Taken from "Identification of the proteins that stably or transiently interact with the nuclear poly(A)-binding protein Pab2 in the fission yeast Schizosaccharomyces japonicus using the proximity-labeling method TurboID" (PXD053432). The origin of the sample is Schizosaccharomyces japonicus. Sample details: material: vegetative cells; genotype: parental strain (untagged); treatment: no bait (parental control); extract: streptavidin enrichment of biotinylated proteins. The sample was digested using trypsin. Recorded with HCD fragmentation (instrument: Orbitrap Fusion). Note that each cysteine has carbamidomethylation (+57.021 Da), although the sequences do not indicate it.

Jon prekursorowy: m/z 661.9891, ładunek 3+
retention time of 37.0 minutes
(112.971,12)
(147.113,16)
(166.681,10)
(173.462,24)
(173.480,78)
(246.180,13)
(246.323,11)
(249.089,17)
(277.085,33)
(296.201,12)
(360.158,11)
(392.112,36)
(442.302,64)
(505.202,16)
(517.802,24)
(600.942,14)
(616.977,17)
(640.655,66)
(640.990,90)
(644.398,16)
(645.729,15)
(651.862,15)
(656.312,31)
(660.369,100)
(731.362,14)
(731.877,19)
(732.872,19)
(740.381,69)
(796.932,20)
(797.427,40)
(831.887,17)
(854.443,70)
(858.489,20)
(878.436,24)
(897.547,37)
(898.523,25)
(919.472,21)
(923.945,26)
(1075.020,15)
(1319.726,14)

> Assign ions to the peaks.
147.113 y1 +K, 246.180 y2 +V, 442.302 y4 +PV, 897.547 y8, 517.802 y9++ +H, 1319.726 y12 +PST, 660.369 y12++, 740.381 y13++ +C, 796.932 y14++ +I, 854.443 y15++ +D, 277.085 b2 +M[+15.9949]E, 392.112 b3 +D, 505.202 b4 +I, 651.862 y12-NH3++, 731.877 y13-NH3++, 249.089 a2, 640.655 precursor-CH4SO+++, 656.312 precursor-NH3+++, 640.990 precursor-CH4SO+++ isotope

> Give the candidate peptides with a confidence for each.
M[+15.9949]EDICPSTHNLEVPVVK [very high, 99%]

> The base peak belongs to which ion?
You are looking at y12++ at m/z 660.369, which corresponds to the last 12 residues (PSTHNLEVPVVK), charge 2+.

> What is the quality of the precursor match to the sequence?
We calculate m/z 661.9887, so the error is +0.7 ppm.

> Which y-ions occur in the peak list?
y1, y2, y4, y8, y9, y12, y13, y14 and y15.